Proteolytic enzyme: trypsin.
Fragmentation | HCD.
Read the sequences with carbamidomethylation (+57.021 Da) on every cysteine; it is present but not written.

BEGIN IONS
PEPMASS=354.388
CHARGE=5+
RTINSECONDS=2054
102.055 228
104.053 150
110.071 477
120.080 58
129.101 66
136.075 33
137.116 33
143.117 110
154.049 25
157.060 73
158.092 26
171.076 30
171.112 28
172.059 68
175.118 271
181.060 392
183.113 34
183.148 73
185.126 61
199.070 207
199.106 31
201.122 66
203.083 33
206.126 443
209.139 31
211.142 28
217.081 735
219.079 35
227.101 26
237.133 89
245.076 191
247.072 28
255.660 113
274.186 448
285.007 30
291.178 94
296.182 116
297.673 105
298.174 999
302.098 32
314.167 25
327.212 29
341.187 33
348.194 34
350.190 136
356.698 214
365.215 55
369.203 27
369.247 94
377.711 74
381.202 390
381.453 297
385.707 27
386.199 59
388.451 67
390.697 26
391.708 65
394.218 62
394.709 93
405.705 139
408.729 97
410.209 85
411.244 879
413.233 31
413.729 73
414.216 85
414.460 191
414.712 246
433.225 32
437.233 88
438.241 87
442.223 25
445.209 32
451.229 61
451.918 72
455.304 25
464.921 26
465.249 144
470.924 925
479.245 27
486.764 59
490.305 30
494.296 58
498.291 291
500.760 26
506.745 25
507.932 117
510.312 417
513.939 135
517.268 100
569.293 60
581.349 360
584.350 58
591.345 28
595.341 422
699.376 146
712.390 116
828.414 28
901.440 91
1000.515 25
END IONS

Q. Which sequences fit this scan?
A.
  LDEGLRKEDMAVHVR (confidence 99%)

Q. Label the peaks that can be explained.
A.
175.12 y1
274.19 y2
411.24 y3
206.13 y3²⁺
510.31 y4
255.66 y4²⁺
581.35 y5
291.18 y5²⁺
712.39 y6
356.70 y6²⁺
451.92 y11³⁺
470.92 y12³⁺
513.94 y13³⁺
158.09 y1-NH3
394.22 y3-NH3
201.12 a2
302.10 internal DEG
327.21 internal GLR
455.30 internal GLRK
102.06 imm(E)
104.05 imm(M)
110.07 imm(H)

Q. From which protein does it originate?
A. E3 ubiquitin-protein ligase HUWE1 (HUWE1, Q7Z6Z7), residues 4008 to 4022.